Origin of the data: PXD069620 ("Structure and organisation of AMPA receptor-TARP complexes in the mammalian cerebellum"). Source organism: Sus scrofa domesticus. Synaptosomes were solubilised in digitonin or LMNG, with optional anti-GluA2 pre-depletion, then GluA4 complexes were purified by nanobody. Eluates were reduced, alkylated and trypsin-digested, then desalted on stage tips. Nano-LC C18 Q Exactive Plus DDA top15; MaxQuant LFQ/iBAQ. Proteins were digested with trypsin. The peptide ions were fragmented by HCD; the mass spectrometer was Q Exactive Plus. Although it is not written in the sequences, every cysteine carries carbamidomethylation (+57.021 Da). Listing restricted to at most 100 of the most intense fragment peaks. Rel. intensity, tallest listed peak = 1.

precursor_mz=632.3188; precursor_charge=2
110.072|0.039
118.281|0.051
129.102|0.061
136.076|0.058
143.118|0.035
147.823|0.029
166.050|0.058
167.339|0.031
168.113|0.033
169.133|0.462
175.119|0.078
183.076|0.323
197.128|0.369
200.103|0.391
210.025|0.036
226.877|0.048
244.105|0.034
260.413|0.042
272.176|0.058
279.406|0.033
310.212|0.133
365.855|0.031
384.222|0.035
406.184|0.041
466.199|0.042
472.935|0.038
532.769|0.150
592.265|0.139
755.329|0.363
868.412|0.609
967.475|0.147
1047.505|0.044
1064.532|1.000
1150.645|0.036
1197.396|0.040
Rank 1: AQPVLYWCAR (prob. 99%)
Mods: only the fixed ones
Share of listed intensity explained: 84%
Bonds covered: 7 of 9
Precursor neutral mass: 1262.623 Da
Residues whose order the peaks leave open: A1-Q2, C8-A9
Assigned peaks:
m/z 136.076: imm(Y)
m/z 169.133: int. PV-CO
m/z 175.119: y1
m/z 183.076: b2-NH3
m/z 197.128: int. PV
m/z 200.103: b2
m/z 310.212: int. PVL
m/z 406.184: y3
m/z 532.769: y8++
m/z 592.265: y4
m/z 755.329: y5
m/z 868.412: y6
m/z 967.475: y7
m/z 1047.505: y8-NH3
m/z 1064.532: y8